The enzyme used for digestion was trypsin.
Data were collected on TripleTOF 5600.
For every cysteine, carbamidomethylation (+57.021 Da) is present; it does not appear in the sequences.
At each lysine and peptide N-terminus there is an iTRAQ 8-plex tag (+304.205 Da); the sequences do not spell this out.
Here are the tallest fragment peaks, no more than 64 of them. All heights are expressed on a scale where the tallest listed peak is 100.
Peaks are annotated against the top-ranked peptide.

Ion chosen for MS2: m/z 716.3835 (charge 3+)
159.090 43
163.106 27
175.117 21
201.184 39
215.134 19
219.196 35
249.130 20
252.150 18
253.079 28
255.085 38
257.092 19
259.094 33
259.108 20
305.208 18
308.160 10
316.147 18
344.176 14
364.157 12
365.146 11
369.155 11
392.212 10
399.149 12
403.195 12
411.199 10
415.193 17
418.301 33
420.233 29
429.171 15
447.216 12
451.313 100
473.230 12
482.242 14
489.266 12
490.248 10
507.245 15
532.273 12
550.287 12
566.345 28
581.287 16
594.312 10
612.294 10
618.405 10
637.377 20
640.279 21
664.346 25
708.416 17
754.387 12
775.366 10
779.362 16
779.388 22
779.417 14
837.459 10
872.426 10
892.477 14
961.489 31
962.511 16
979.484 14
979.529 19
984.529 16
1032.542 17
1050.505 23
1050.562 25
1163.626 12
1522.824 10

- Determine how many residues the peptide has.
  14 residues.

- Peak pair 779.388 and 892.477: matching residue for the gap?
  The match is leucine or isoleucine (L/I): gap 113.089, residue mass 113.084.

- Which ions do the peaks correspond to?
  y1 451.313 | y2 566.345 | y3 637.377 | y4 708.416 | y5 837.459 | y6 984.529 | b1 418.301 | b4 779.388 | b5 892.477 | b8 1163.626 | b6-H2O 961.489 | b7-H2O 1032.542 | int. DIS 316.147

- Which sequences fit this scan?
  IMDDISAIFEAADK [99%]